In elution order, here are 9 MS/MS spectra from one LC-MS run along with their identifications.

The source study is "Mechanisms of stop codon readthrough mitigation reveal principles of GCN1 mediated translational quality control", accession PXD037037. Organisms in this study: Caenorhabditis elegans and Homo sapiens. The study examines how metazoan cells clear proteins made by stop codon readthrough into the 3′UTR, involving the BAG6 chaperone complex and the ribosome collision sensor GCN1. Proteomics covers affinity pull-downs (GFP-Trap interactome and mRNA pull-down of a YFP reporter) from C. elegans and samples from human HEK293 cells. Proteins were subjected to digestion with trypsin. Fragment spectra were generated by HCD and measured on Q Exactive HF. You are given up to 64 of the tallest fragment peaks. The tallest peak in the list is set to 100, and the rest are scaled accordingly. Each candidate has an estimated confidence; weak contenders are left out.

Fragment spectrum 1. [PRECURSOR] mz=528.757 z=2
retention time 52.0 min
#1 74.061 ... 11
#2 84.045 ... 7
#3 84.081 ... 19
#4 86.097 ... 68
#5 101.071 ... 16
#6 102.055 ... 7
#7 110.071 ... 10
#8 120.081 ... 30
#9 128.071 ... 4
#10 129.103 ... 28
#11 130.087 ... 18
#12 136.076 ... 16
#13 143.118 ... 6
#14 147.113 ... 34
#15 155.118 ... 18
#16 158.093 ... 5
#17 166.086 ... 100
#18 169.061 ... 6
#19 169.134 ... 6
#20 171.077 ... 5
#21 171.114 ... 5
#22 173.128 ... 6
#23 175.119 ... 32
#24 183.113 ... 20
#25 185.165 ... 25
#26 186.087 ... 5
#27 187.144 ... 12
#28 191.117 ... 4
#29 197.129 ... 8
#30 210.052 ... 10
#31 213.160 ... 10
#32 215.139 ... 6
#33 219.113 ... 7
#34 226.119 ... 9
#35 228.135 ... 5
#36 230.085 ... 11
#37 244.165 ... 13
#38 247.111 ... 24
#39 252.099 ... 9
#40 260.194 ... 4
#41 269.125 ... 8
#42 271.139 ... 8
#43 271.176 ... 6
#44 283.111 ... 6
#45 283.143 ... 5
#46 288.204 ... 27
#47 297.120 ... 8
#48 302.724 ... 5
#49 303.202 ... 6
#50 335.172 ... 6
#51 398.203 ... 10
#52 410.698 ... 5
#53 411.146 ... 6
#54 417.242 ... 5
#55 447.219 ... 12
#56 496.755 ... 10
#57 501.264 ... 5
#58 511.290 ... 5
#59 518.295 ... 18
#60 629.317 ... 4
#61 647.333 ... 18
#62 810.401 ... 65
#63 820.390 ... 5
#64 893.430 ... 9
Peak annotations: 74.061 [imm T] | 84.045 [imm E-18] | 86.097 [imm L/I] | 102.055 [imm E] | 136.076 [imm Y] | 158.093 [y1-17] | 175.119 [y1] | 183.113 [b2-64] | 247.111 [b2] | 271.176 [y2-17] | 288.204 [y2] | 417.242 [y3] | 496.755 [prec-64(2+)] | 501.264 [y4-17] | 518.295 [y4] | 647.333 [y5] | 810.401 [y6]
Rank 1: VM(ox)YETELR (99%)
Modifications: oxidation on M2; Molecular formula: C45H73N11O16S; Theoretical neutral mass: 1055.4957 Da; Matched intensity: 38%; Organism: Caenorhabditis elegans; Residues the ladder does not order: V1-M2

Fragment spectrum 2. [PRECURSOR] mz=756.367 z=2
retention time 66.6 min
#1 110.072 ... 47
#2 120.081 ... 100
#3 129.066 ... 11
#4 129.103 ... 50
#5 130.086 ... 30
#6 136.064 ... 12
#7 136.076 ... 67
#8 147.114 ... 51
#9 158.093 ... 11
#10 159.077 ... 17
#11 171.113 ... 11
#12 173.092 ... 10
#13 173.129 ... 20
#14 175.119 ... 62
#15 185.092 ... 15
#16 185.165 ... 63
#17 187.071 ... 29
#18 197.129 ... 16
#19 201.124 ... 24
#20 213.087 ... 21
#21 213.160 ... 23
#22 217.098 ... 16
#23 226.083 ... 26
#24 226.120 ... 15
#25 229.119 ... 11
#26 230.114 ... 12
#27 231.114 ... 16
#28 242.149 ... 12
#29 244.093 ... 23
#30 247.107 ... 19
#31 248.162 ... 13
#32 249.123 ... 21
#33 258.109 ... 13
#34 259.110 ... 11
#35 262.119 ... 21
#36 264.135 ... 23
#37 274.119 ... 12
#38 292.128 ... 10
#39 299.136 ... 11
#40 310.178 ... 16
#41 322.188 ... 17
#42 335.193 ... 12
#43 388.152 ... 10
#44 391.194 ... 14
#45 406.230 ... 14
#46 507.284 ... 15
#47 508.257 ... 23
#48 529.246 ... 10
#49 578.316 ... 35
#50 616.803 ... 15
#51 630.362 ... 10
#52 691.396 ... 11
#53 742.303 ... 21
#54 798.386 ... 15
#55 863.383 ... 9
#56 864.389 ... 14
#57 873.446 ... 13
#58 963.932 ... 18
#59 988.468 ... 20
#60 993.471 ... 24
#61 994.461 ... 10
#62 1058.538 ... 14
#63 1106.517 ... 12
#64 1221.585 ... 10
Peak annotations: 120.081 [imm F] | 129.103 [y1-18] | 130.086 [y1-17] | 147.114 [y1] | 248.162 [y2] | 262.119 [b2] | 335.193 [y3] | 406.230 [y4] | 507.284 [y5] | 578.316 [y6] | 616.803 [y12-18(2+)] | 691.396 [y7]
Rank 1: FNQEGNMIATASTK (99%)
Modifications: none; Molecular formula: C63H102N18O23S; Theoretical neutral mass: 1510.7086 Da; Matched intensity: 27%; Organism: Caenorhabditis elegans; Residues the ladder does not order: F1-N2, Q3-M7

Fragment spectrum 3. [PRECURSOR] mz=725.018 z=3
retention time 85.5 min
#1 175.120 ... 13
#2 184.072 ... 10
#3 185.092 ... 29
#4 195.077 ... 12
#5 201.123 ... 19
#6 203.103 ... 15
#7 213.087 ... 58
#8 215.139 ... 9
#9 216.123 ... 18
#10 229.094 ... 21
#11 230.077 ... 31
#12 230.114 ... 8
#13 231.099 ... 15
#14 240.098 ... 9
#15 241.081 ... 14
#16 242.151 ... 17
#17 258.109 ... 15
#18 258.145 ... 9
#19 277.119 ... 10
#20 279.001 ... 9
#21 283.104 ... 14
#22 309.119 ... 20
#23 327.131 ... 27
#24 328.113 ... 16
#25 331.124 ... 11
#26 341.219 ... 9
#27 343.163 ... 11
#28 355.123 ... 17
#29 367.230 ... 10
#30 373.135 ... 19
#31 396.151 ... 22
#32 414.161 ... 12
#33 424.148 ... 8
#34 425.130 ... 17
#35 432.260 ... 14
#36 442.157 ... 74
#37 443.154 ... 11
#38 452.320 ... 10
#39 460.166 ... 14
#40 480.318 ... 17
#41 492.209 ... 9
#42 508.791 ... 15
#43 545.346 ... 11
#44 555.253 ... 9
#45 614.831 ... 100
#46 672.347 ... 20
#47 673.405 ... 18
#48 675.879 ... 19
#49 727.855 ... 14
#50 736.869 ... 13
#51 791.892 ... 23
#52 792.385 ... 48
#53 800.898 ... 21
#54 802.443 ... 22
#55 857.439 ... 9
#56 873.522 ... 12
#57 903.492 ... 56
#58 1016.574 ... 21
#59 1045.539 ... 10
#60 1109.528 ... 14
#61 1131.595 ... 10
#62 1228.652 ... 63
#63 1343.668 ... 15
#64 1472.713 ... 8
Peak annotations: 203.103 [a2] | 213.087 [b2-18] | 215.139 [int(IT)] | 230.077 [int(ND)] | 230.114 [int(QE-28)] | 231.099 [b2] | 240.098 [int(QE-18)] | 242.151 [int(IQ)] | 258.109 [int(QE)] | 258.145 [y2-18] | 327.131 [b3-18] | 328.113 [b3-17] | 331.124 [int(TND)] | 343.163 [int(NDI)] | 355.123 [int(QED-18)] | 373.135 [int(QED)] | 432.260 [y3] | 442.157 [b4-18] | 460.166 [b4] | 508.791 [y8(2+)] | 545.346 [y4] | 614.831 [y10(2+)] | 672.347 [y11(2+)] | 673.405 [y5] | 727.855 [y12-18(2+)] | 736.869 [y12(2+)] | 791.892 [y13-18(2+)] | 792.385 [y13-17(2+)] | 800.898 [y13(2+)] | 802.443 [y6] | 857.439 [y14(2+)] | 903.492 [y7] | 1016.574 [y8] | 1131.595 [y9] | 1228.652 [y10] | 1343.668 [y11] | 1472.713 [y12]
Rank 1: ETNDIQEDPDITEQLREK (99%)
Modifications: none; Molecular formula: C89H145N25O38; Theoretical neutral mass: 2172.0182 Da; Matched intensity: 70%; Organism: Caenorhabditis elegans; Residues the ladder does not order: E1-T2, N3-D4, R16-K18

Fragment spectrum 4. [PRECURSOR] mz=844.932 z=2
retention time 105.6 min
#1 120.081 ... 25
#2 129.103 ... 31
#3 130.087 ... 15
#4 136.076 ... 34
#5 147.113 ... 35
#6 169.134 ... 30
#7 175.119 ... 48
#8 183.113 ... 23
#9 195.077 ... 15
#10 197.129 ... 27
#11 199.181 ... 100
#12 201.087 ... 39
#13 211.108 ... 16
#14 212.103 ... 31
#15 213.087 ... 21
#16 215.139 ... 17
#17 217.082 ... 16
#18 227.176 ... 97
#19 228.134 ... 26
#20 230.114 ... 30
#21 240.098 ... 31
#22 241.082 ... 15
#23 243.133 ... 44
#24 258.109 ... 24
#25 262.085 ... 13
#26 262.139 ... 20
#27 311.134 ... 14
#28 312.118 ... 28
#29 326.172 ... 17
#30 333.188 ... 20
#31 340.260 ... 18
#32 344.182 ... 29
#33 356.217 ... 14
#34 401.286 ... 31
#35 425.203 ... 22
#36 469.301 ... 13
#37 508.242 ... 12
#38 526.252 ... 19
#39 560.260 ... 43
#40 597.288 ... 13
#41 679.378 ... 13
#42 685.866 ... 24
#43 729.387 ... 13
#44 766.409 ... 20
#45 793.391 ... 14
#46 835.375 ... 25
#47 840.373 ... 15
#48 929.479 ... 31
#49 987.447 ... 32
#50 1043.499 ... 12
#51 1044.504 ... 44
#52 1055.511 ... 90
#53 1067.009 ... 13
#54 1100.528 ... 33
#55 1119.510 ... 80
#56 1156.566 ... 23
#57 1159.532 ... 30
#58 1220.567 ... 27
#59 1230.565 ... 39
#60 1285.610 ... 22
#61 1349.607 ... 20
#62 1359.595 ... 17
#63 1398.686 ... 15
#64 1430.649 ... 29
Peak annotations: 175.119 [y1] | 199.181 [a2] | 227.176 [b2] | 326.172 [int(IET-18)] | 333.188 [y3] | 340.260 [b3] | 344.182 [int(IET)] | 356.217 [int(IIE)] | 469.301 [b4] | 560.260 [y10(2+)] | 729.387 [y7-64] | 793.391 [y7] | 1055.511 [y10-64] | 1119.510 [y10] | 1156.566 [y11-64] | 1220.567 [y11] | 1285.610 [y12-64] | 1349.607 [y12] | 1398.686 [y13-64]
Rank 1: LIIETPNDAM(ox)EIASR (99%)
Modifications: oxidation on M10; Molecular formula: C71H121N19O26S; Theoretical neutral mass: 1687.8451 Da; Matched intensity: 39%; Organism: Caenorhabditis elegans; Residues the ladder does not order: P6-D8, A9-I12, A13-S14

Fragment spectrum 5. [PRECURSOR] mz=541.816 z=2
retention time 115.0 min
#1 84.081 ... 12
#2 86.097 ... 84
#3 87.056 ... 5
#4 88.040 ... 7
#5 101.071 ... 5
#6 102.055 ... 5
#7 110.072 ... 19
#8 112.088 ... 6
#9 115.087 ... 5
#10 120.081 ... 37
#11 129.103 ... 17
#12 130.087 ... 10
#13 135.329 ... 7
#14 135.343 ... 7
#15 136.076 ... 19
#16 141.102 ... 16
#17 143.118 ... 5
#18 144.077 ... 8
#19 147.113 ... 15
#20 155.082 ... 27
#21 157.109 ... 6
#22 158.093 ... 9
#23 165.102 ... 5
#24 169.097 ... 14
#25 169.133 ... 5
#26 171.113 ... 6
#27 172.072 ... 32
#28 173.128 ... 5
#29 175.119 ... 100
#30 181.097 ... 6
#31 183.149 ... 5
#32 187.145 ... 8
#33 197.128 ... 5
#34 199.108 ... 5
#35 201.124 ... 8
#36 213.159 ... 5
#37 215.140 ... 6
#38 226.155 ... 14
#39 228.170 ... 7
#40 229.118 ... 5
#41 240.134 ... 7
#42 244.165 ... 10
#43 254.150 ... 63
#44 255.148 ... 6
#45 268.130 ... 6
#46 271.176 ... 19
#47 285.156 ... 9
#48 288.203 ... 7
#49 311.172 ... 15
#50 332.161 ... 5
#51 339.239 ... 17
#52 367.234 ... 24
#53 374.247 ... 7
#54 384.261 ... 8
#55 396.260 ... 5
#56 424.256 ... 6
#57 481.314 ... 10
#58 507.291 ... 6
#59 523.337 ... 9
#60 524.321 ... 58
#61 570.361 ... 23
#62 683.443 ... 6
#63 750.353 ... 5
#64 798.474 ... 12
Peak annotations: 84.081 [imm K-17] | 86.097 [imm L/I] | 87.056 [a1] | 88.040 [imm D] | 129.103 [y1-18] | 130.087 [y1-17] | 144.077 [a2] | 147.113 [y1] | 172.072 [b2] | 268.130 [b3-17] | 285.156 [b3] | 311.172 [int(PVN)] | 424.256 [int(LPVN)] | 570.361 [y5] | 683.443 [y6] | 798.474 [y7]
Rank 1: NGIDLPVNIK (99%)
Modifications: none; Molecular formula: C48H83N13O15; Theoretical neutral mass: 1081.6132 Da; Matched intensity: 29%; Organism: Caenorhabditis elegans; Residues the ladder does not order: N1-G2, P6-I9

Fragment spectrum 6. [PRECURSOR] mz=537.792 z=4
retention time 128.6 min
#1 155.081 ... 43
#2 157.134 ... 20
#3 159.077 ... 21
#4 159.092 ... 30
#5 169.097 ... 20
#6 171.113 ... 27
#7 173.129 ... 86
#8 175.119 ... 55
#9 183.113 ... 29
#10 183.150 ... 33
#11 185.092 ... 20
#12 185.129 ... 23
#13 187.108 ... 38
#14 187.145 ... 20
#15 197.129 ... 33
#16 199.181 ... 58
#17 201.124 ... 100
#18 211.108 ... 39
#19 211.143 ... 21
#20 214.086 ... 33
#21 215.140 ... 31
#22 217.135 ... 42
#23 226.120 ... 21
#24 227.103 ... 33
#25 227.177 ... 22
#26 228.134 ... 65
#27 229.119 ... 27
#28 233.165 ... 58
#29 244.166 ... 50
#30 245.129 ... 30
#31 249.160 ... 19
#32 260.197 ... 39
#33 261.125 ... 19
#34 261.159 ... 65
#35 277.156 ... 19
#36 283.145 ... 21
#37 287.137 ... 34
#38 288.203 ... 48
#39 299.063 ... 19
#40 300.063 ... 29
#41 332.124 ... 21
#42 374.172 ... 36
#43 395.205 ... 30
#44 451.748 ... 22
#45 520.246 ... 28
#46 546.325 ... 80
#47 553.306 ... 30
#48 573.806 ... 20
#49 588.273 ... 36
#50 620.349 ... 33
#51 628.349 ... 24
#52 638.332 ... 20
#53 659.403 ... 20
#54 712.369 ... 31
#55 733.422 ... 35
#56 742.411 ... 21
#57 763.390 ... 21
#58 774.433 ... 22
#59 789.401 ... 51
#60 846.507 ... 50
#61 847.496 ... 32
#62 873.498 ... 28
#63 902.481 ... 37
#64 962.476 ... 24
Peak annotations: 173.129 [a2] | 183.113 [b2-18] | 201.124 [b2] | 228.134 [int(IGG)] | 260.197 [y2] | 287.137 [int(SAQ)] | 374.172 [int(PFE)] | 395.205 [b8(2+)] | 451.748 [b9(2+)] | 546.325 [y5] | 573.806 [b11(2+)] | 638.332 [b12(2+)] | 659.403 [y6] | 774.433 [y7] | 789.401 [b8] | 873.498 [y8] | 902.481 [b9]
Rank 1: VTSHIGGHLPFEVDISAQIK (90%)
Modifications: none; Molecular formula: C97H154N26O29; Theoretical neutral mass: 2147.1375 Da; Matched intensity: 33%; Organism: Caenorhabditis elegans; Residues the ladder does not order: V1-T2, S3-H8, P10-F11, S16-Q18, I19-K20

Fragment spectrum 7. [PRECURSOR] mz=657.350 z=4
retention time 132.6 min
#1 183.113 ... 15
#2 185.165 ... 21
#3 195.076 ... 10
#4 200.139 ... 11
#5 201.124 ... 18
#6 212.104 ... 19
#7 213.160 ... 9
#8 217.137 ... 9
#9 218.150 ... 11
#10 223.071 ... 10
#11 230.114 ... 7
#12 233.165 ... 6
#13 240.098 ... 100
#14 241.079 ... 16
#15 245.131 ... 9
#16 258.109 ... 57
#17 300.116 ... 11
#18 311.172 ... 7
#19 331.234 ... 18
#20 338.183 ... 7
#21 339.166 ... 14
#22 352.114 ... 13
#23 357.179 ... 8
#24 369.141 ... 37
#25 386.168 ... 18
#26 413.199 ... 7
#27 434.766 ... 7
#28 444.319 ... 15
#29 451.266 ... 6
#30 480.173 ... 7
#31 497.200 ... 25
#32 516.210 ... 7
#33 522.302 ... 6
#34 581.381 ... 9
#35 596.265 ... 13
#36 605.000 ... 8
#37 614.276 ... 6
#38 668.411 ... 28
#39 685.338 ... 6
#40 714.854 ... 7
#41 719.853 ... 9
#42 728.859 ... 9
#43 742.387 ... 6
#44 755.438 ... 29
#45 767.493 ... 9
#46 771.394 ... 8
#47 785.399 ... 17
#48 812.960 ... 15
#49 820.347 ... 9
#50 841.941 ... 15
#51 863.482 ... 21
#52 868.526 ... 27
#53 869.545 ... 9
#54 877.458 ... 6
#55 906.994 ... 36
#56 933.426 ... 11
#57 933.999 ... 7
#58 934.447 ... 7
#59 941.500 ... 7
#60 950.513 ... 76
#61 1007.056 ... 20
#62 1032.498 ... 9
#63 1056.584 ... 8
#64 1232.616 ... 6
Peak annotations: 185.165 [int(VL-28)] | 200.139 [y2-18] | 201.124 [y2-17] | 213.160 [int(VL)] | 218.150 [y2] | 230.114 [a2] | 240.098 [b2-18] | 241.079 [b2-17] | 258.109 [b2] | 331.234 [y3] | 338.183 [int(SHL)] | 339.166 [int(EQV-18)] | 357.179 [int(EQV)] | 369.141 [b3-18] | 386.168 [int(QEQ)] | 434.766 [y8(2+)] | 444.319 [y4] | 451.266 [int(SHLL)] | 497.200 [b4-18] | 581.381 [y5] | 596.265 [b5-18] | 605.000 [y17(3+)] | 614.276 [b5] | 668.411 [y6] | 755.438 [y14(2+)] | 812.960 [y15(2+)] | 863.482 [y16(2+)] | 868.526 [y8] | 906.994 [y17(2+)] | 941.500 [y18-18(2+)] | 950.513 [y18(2+)] | 1007.056 [y19(2+)] | 1056.584 [y20(2+)]
Rank 1: EQEQVLSSTDTGRDIVTVSHLLAK (99%)
Modifications: none; Molecular formula: C111H188N32O41; Theoretical neutral mass: 2625.3610 Da; Matched intensity: 71%; Organism: Caenorhabditis elegans; Residues the ladder does not order: E1-Q2, E3-Q4, T11-V16, T17-V18, A23-K24

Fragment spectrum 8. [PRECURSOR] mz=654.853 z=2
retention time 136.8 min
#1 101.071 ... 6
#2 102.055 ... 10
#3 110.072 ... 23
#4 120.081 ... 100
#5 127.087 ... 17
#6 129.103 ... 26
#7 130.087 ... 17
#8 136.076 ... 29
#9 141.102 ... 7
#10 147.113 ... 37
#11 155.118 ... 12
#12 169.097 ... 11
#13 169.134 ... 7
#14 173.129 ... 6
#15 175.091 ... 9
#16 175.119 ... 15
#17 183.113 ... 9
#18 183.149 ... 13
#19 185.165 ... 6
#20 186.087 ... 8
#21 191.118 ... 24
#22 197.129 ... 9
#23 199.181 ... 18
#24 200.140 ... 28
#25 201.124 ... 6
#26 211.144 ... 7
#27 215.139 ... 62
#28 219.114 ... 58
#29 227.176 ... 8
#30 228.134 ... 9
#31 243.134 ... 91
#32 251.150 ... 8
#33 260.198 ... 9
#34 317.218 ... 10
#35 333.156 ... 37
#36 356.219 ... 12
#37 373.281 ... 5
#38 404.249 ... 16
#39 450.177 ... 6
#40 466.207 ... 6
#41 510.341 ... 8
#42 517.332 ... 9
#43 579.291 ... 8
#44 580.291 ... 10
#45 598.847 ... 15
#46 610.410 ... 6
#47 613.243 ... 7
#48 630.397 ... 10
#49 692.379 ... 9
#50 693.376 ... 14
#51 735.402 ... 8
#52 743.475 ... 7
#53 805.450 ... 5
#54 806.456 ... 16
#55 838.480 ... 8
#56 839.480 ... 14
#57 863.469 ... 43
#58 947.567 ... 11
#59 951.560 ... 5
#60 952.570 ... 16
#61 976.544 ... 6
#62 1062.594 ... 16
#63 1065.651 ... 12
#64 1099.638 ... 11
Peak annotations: 120.081 [imm F] | 129.103 [y1-18] | 130.087 [y1-17] | 147.113 [y1] | 191.118 [a2] | 219.114 [b2] | 260.198 [y2] | 317.218 [y3] | 333.156 [b3] | 404.249 [y4] | 517.332 [y5] | 735.402 [y7] | 806.456 [y8] | 863.469 [y9] | 976.544 [y10]
Rank 1: FANIGASMLSGLK (99%)
Modifications: none; Molecular formula: C58H97N15O17S; Theoretical neutral mass: 1307.6908 Da; Matched intensity: 39%; Organism: Caenorhabditis elegans; Residues the ladder does not order: F1-A2, S7-M8

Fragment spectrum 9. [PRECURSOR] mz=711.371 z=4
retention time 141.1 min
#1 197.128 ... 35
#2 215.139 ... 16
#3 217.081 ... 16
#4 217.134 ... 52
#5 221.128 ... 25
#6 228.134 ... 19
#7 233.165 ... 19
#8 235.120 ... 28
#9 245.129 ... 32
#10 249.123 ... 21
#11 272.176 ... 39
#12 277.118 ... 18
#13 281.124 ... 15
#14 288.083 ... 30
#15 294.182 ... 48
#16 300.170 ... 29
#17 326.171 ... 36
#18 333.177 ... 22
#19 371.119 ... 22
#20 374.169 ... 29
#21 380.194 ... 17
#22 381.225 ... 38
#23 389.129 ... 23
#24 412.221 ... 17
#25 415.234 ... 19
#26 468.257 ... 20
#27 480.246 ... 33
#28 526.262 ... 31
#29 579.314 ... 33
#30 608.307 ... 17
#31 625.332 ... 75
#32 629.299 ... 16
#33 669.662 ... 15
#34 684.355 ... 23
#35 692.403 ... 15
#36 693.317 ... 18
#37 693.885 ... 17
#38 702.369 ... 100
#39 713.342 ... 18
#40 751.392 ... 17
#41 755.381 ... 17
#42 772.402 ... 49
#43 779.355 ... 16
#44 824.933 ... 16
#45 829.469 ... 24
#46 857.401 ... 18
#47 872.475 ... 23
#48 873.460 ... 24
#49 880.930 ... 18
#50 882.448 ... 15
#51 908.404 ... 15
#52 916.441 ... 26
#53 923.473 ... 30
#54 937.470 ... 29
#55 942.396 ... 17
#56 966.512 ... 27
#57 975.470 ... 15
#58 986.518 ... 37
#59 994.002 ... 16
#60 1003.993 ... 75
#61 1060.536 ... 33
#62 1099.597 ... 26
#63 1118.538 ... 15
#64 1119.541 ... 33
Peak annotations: 281.124 [b3-18] | 326.171 [int(PVE)] | 374.169 [int(EPF)] | 380.194 [b4-18] | 381.225 [y3] | 412.221 [int(PSVQ)] | 468.257 [y4] | 526.262 [b5] | 608.307 [b6-17] | 625.332 [b6] | 684.355 [y6-18] | 702.369 [y6] | 751.392 [y14(2+)] | 772.402 [b7] | 824.933 [y15(2+)] | 872.475 [y8] | 873.460 [y16(2+)] | 986.518 [y9] | 1099.597 [y10]
Rank 1: NPSVQVFPVEPFESSVINGLPHSPHK (90%)
Modifications: none; Molecular formula: C130H196N34O38; Theoretical neutral mass: 2841.4450 Da; Matched intensity: 35%; Organism: Caenorhabditis elegans; Residues the ladder does not order: N1-Q5, P8-E10, E13-V16, G19-L20, P21-H22, P24-K26
Likely interfering peptide: STNGDTFLGGEDFDHALVHHLVGEFK, charge 4, m/z 711.34; its peaks: 294.182 [y2] | 480.246 [y4] | 579.314 [y5] | 692.403 [y6] | 966.512 [y8]